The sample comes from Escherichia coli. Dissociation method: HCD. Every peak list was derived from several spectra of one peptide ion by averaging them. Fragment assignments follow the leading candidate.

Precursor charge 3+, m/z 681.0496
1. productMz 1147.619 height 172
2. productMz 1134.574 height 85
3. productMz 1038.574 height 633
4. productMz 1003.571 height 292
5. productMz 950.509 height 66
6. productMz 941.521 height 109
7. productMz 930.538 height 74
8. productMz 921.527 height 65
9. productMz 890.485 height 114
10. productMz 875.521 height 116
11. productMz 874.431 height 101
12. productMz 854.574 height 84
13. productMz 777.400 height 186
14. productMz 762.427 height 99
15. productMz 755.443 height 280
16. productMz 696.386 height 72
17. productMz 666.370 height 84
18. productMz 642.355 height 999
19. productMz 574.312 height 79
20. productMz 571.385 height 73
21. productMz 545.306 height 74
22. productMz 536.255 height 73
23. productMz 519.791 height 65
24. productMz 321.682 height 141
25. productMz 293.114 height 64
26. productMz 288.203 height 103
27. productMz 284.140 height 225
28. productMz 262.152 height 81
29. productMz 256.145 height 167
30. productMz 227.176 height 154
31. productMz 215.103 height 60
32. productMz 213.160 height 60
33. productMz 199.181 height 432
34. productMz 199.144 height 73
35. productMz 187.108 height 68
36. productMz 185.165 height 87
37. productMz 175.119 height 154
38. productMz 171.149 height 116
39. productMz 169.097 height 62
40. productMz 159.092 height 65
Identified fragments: {"175.119": "y1 +R", "288.203": "y2 +L", "545.306": "y4 +QE", "642.355": "y5 +P", "321.682": "y5 2+", "755.443": "y6 +L", "941.521": "y7 +W", "1038.574": "y8 +P", "519.791": "y8 2+", "227.176": "b2 +II", "762.427": "b7", "1003.571": "b9 +LQ", "199.181": "a2", "256.145": "int. PW-CO", "284.140": "int. PW", "159.092": "imm. W"}
Match: IIGNIHNLQPWLPQELR
ID confidence: 99%
Other contenders: -
Backbone bonds with an ion: 9 of 16
From protein: Toxin-antitoxin biofilm protein TabA (tabA, P0AF96)
Protein positions: 2-18
Organism: Escherichia coli
Residues whose order the peaks leave open: G3-N7, L8-Q9, Q14-E15